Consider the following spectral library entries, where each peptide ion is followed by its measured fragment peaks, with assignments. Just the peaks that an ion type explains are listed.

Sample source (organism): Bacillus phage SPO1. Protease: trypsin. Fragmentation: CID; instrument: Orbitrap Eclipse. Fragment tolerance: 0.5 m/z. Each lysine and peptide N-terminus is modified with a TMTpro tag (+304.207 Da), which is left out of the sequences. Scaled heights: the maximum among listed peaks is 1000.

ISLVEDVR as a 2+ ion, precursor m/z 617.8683
1. 257.09 (28) [y2-NH3]
2. 274.10 (571) [y2]
3. 389.14 (27) [y3]
4. 418.13 (50) [b1]
5. 505.11 (28) [b2]
6. 608.66 (43) [p-H2O^2]
7. 717.23 (33) [b4]
8. 718.12 (11) [b4 M+1]
9. 817.14 (46) [y7]
10. 846.24 (41) [b5]
11. 943.32 (11) [b6-H2O]
12. 961.28 (1000) [b6]
13. 1060.19 (22) [b7]
P(correct): 99%